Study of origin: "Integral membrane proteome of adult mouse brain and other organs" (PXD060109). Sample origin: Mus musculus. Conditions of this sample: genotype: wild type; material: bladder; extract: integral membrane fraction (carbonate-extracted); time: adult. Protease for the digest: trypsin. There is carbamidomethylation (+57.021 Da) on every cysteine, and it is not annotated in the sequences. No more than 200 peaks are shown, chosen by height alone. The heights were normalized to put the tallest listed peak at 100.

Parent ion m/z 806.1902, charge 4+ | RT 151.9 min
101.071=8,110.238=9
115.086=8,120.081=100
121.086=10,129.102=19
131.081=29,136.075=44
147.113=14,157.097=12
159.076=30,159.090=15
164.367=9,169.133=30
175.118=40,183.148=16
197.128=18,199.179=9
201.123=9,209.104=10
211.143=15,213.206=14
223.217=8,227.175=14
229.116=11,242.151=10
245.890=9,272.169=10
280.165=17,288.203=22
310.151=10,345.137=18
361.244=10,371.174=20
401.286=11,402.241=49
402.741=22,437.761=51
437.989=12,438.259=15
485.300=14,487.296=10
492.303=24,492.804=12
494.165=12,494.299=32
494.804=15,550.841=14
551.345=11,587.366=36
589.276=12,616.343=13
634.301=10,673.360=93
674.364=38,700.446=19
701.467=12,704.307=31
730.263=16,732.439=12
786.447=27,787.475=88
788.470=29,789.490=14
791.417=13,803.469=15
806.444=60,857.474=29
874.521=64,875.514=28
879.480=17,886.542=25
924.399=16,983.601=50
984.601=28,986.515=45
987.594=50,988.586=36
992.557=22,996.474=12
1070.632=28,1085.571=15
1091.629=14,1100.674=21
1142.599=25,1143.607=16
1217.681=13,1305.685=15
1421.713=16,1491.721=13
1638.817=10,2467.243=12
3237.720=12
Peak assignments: y1 at 175.118; y2 at 288.203; y4 at 487.296; y5 at 616.343; y6 at 673.360; y7 at 786.447; y8 at 857.474; y9 at 986.515; y10 at 1085.571; y11 at 1142.599; y12 at 1305.685; y14 at 1491.721; y15 at 1638.817; b2 at 209.104; b3 at 310.151; b7 at 732.439; b8 at 803.469; b8²⁺ at 402.241; b9 at 874.521; b9²⁺ at 437.761; b10 at 987.594; b10²⁺ at 494.299; b11 at 1100.674; b11²⁺ at 550.841; y18-NH3²⁺ at 996.474; b10-H2O²⁺ at 485.300; int(GV-CO) at 129.102; int(GV) at 157.097; int(PI-CO) at 183.148; int(LL-CO) at 199.179; int(VE-CO) at 201.123; int(PI) at 211.143; int(LL) at 227.175; int(VE) at 229.116; int(ALG) at 242.151; int(PLC) at 371.174; int(CFAD) at 494.165; int(PLCFA) at 589.276; int(PLCFAD) at 704.307; immonium Q at 101.071; immonium F at 120.081; immonium Y at 136.075; immonium F isotope at 121.086; b8²⁺ isotope at 402.741; b9²⁺ isotope at 438.259; b10²⁺ isotope at 494.804; b11²⁺ isotope at 551.345; y6 isotope at 674.364; y11 isotope at 1143.607
Ranking:
#1 AHTPIVLAALLLPLCFADYGVEALGEQALR, probability 99%
Elemental formula: C148H237N37O41S | Monoisotopic mass: 3220.7318 Da | Share of listed intensity explained: 56% | Bond coverage: 20 of 29 | Protein: Transmembrane protein 245 (Tmem245, B1AZA5) | Position in protein: 111-140 | Neutral mass: 3220.732 Da | Order taken from the database: A1-H2, P4-L7, L12-C15, A17-D18, Q27-A28